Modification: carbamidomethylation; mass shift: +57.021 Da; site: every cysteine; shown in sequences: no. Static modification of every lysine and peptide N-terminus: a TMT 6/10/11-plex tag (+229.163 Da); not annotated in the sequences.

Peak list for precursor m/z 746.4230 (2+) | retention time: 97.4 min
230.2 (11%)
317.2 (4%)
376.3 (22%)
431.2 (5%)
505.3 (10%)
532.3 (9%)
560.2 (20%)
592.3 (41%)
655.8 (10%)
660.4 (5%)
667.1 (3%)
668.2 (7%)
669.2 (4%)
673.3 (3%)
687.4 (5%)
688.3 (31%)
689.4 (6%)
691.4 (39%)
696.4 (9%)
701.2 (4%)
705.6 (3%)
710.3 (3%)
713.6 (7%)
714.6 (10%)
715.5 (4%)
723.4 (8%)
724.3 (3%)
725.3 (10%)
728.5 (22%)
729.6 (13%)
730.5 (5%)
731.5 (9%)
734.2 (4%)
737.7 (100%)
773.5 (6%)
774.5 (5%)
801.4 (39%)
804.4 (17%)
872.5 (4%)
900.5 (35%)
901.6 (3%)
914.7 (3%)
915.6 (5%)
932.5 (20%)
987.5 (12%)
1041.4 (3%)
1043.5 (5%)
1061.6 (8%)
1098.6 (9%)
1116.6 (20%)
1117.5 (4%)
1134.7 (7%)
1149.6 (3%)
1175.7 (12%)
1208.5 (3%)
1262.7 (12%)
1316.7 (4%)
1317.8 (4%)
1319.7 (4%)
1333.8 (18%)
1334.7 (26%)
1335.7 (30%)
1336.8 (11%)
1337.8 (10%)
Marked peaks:
376.3  y1 +K
505.3  y2 +E
592.3  y3 +S
691.4  y4 +V
804.4  y5 +I
932.5  y6 +Q
1061.6  y7 +E
1175.7  y8 +N
317.2  b1 +S
431.2  b2 +N
560.2  b3 +E
688.3  b4 +Q
801.4  b5 +I
900.5  b6 +V
987.5  b7 +S
1116.6  b8 +E
673.3  y4-H2O
915.6  y6-NH3
1043.5  y7-H2O
1098.6  b8-H2O
532.3  a3
660.4  a4
773.5  a5
872.5  a6
737.7  p-H2O^2
689.4  b4 13C
901.6  b6 13C
1117.5  b8 13C
Suggested sequence: SNEQIVSEK, 99%
Modifications: only the fixed ones; Chemical formula: C58[13C]8H112N14[15N]2O22; Calculated mass: 1490.8346 Da; Precursor error: -2.1 ppm; Intensity explained: 62%; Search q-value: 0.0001; Protein match: Calpastatin (Cast, P27321); Location: 122-130; Taxon: Rattus norvegicus

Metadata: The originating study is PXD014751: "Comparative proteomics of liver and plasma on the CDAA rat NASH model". Derived from Rattus norvegicus. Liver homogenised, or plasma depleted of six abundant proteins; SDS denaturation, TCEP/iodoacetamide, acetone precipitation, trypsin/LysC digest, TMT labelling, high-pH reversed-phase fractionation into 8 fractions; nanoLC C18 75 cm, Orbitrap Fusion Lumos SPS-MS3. Sample conditions: strain: Han Wistar (RjHan:WI); time: 12 weeks on diet; diet: CDAA and CSAA animals mixed in one TMT plex. Proteins were subjected to digestion with trypsin. The peptide ions were fragmented by CID; the mass spectrometer was Orbitrap Fusion Lumos. Fragments were measured at unit resolution, so match them within 0.5 m/z.